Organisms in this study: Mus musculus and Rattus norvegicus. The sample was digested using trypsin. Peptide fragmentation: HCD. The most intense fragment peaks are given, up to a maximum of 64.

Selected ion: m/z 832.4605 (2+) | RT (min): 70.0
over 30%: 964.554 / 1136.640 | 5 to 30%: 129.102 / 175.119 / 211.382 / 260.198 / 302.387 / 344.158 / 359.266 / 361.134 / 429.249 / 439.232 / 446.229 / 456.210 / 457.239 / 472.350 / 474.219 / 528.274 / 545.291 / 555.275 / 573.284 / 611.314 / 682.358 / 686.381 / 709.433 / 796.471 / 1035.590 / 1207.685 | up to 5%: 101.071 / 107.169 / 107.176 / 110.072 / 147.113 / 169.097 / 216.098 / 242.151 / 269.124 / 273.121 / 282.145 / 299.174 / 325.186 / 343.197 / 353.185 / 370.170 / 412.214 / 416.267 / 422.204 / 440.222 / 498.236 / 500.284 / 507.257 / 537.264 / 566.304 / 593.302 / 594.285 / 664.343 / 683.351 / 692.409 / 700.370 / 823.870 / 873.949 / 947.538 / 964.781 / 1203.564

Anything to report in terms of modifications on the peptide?
None.

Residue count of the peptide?
It contains 17 residues.

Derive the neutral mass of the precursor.
Neutral mass: 1662.906 Da; formula: (m/z − 1.00728) × 2.

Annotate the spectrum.
y1 at 175.119, y3 at 416.267, y6 at 709.433, y7 at 796.471, y9 at 964.554, y10 at 1035.590, y11 at 1136.640, y12 at 1207.685, b4 at 344.158, b5 at 457.239, b6 at 528.274, b8 at 700.370, y6-NH3 at 692.409, y9-NH3 at 947.538, b3-H2O at 269.124, b5-H2O at 439.232, b5-NH3 at 440.222, b7-H2O at 611.314, b8-H2O at 682.358, b8-NH3 at 683.351, a5 at 429.249, a6 at 500.284, internal AP at 169.097, internal SQ at 216.098, internal LQ at 242.151, internal SQG at 273.121, internal SPP at 282.145, internal QGL at 299.174, internal GLAT at 343.197, internal PASP at 353.185, imm. Q at 101.071

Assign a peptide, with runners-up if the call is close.
ASQGLATAPASPPVLQR
Assignment confidence: confident, 99%
Next best: n/a